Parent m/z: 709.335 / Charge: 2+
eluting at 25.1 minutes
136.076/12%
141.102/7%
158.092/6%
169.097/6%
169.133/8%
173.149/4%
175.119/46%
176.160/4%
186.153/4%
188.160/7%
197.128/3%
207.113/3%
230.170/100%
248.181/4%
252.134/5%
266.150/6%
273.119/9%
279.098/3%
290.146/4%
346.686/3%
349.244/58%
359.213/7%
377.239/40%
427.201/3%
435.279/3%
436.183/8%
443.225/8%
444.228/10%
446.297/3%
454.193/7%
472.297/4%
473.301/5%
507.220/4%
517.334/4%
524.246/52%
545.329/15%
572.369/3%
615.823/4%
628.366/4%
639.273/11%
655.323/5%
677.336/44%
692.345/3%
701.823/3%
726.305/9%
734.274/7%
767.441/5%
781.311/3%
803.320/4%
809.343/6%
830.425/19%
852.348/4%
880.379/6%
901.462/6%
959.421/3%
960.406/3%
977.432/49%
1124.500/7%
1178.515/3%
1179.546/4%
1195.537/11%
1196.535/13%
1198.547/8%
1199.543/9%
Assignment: [TMT6plex]-FPAM[Oxidation]SDAYDR (99%)
Monoisotopic mass: 1416.6547 Da; Explained intensity: 71%; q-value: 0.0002; Protein: Purine nucleoside phosphorylase (Pnp, P85973); Protein positions: 159-168; Species: Rattus norvegicus; Order taken from the database: P2-A3, A7-Y8
Peak annotations:
- Y immonium, 136.076
- y1-NH3, 158.092
- y1, 175.119
- cleaved tag, 230.170
- y2-NH3, 273.119
- y2, 290.146
- a1, 349.244
- b1, 377.239
- y3-NH3, 436.183
- a2, 446.297
- y4-NH3, 507.220
- a3, 517.334
- y4, 524.246
- b3, 545.329
- b4-CH4SO, 628.366
- y5, 639.273
- precursor-CH4SO++, 677.336
- y6, 726.305
- y7-CH4SO, 809.343
- b6-CH4SO, 830.425
- y8-CH4SO, 880.379
- b7-CH4SO, 901.462
- y9-CH4SO, 977.432
- b9-CH4SO, 1179.546

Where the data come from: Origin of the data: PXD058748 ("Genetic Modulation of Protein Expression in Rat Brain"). The analysed material came from Rattus norvegicus. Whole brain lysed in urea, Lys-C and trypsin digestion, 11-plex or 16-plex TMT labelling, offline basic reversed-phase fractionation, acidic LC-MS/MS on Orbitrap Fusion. The protease here was trypsin. Run on Orbitrap Fusion, fragmented with HCD.